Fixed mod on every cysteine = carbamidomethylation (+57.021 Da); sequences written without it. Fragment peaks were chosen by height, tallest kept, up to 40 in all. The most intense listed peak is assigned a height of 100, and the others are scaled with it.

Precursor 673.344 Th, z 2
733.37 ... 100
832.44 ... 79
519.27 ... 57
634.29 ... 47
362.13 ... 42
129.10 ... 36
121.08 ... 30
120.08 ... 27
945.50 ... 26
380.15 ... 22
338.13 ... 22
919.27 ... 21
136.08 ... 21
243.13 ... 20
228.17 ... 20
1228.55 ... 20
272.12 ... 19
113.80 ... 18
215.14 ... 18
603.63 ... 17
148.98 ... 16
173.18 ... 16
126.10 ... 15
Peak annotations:
- 519.27: y5
- 634.29: y6
- 733.37: y7
- 832.44: y8
- 945.50: y9
- 272.12: b3
- 129.10: a2
- 215.14: int(EL-CO)
- 243.13: int(EL)
Candidates:
1. VGDELVVDGGMVR [near certain]
Modified residues: none; Calculated mass: 1344.6708 Da; Matched intensity: 57%; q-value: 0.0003; Measured neutral mass: 1344.673 Da

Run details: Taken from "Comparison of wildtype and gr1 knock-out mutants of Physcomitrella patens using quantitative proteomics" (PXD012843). Organism: Physcomitrium patens. Recorded for this sample: material: protonema; treatment: high light; time: 1 h; mixed genotypes: wild type background (plastid roGFP2 sensor line) and gr1 knockout. Proteins were proteolysed with trypsin. Instrument = Q Exactive; fragmentation = HCD.